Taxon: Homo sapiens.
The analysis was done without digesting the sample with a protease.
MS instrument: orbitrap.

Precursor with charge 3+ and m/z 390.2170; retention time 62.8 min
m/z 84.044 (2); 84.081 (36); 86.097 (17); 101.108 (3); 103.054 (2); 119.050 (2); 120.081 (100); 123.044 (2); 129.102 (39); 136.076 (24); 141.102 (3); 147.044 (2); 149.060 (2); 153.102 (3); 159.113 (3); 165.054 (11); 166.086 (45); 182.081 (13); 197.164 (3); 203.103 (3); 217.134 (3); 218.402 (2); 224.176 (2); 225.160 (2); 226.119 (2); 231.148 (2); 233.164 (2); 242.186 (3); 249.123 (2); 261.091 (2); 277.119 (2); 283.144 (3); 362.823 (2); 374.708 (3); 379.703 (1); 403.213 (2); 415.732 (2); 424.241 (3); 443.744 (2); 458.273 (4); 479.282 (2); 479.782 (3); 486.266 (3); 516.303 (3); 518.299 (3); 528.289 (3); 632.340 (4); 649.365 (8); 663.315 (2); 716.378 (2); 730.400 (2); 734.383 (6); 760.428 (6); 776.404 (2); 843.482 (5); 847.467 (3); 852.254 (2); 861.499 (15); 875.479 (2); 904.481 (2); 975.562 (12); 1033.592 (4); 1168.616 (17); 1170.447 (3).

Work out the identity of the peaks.
166.086 -> y1; 242.186 -> b2; 518.299 -> b4; 632.340 -> b6; 760.428 -> b7; 904.481 -> b9; 224.176 -> b2-H2O; 225.160 -> b2-NH3; 443.744 -> b9-H2O^2+; 101.108 -> a1; 249.123 -> int FE-CO; 277.119 -> int FE; 84.044 -> E-H2O immonium; 84.081 -> K-NH3 immonium; 86.097 -> L/I immonium; 120.081 -> F immonium

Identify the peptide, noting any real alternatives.
KLFEGGKGSVF
Probability correct: 98%
Not ruled out: nothing close

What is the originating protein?
Rap1 GTPase-GDP dissociation stimulator 1 (RAP1GDS1, P52306), residues 308 to 318.

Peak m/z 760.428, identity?
m/z 760.428 corresponds to b7, i.e. the first 7 residues (KLFEGGK), charge 1+.

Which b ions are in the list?
b2, b4, b6, b7 and b9.